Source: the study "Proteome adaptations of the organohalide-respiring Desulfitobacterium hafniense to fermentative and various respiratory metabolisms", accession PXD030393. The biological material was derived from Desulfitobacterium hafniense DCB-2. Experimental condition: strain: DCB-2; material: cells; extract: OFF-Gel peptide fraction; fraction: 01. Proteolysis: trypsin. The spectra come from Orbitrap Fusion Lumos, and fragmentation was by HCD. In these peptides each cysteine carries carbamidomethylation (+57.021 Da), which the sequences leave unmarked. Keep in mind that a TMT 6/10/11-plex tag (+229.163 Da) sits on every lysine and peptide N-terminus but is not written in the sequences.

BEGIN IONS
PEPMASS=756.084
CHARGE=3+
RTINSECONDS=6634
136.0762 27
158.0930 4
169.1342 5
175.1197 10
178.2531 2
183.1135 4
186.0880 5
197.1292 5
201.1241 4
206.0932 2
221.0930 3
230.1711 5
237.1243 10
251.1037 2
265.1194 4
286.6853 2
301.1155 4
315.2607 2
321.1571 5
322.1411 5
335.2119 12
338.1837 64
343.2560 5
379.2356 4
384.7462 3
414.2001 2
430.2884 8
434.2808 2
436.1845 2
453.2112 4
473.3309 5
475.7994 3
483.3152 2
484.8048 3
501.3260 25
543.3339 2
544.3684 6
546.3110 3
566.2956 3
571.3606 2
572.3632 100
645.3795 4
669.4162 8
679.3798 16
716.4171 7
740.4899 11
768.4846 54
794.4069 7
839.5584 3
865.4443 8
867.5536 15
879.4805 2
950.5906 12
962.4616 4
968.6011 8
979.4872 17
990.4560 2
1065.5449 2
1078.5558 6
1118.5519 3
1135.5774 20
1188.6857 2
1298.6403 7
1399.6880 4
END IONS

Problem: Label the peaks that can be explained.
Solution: 175.1197 is y1; 338.1837 is y2; 453.2112 is y3; 566.2956 is y4; 679.3798 is y5; 794.4069 is y6; 865.4443 is y7; 979.4872 is y8; 1078.5558 is y9; 1135.5774 is y10; 1298.6403 is y11; 1399.6880 is y12; 343.2560 is b1; 430.2884 is b2; 501.3260 is b3; 572.3632 is b4; 669.4162 is b5; 768.4846 is b6; 867.5536 is b7; 968.6011 is b8; 1188.6857 is b10; 158.0930 is y1-17; 321.1571 is y2-17; 436.1845 is y3-17; 962.4616 is y8-17; 1118.5519 is y10-17; 483.3152 is b3-18; 950.5906 is b8-18; 315.2607 is a1; 473.3309 is a3; 544.3684 is a4; 740.4899 is a6; 839.5584 is a7; 169.1342 is internal-PV-28; 183.1135 is internal-VT-18; 186.0880 is internal-NA; 197.1292 is internal-PV; 201.1241 is internal-VT; 221.0930 is internal-YG; 237.1243 is internal-TY-28; 265.1194 is internal-TY; 301.1155 is internal-NAD; 322.1411 is internal-TYG; 414.2001 is internal-NADL; 136.0762 is Y immonium; 230.1711 is tag ion

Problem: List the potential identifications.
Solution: LSAAPVVTYGVNADLLDYR, 99%